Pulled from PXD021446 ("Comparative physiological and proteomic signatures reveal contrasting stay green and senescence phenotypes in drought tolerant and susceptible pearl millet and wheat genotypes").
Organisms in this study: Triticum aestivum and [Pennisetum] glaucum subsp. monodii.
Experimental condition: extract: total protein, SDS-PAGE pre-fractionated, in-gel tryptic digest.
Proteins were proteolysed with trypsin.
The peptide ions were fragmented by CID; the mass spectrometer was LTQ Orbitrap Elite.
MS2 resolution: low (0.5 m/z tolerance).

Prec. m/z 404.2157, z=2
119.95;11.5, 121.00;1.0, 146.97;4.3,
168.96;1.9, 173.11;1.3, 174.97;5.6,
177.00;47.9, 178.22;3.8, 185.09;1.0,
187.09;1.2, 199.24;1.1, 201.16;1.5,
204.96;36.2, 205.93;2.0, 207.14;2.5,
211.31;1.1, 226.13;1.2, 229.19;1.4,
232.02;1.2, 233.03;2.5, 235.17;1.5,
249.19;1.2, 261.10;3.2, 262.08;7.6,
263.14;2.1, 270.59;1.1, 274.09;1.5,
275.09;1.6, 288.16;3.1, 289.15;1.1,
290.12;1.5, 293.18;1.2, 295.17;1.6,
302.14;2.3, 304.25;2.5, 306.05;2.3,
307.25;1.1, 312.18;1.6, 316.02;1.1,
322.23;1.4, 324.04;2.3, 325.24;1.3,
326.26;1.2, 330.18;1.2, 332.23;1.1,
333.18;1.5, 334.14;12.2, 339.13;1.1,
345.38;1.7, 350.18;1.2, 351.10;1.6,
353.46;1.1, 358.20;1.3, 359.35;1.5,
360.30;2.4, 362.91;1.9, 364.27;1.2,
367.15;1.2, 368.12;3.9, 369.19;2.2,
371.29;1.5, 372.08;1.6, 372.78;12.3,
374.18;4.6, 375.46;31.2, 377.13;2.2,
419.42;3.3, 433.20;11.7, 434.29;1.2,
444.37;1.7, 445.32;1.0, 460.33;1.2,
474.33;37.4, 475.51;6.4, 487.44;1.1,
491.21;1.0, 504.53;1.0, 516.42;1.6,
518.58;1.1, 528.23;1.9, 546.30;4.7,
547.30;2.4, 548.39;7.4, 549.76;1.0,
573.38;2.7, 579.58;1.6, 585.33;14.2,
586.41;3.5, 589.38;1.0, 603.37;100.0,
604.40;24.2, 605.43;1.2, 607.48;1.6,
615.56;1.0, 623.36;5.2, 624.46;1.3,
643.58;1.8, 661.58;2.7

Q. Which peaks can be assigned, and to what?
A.
y1 +K: 146.97
y2 +D: 262.08
y4 +VI: 474.33
y5 +E: 603.37
y5++: 302.14
b2 +GF: 204.96
b3 +E: 334.14
b4 +V: 433.20
b5 +I: 546.30
y5-H2O: 585.33
a2: 177.00
a3: 306.05
y6++ or y3: 375.46
imm. F: 119.95
b4 iso1: 434.29
y4 iso1: 475.51
y5 iso1: 604.40

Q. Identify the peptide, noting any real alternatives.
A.
1) GFEVIDK (confident, 98%)

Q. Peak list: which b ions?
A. b2, b3, b4 and b5.

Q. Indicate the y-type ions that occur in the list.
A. y1, y2, y4 and y5.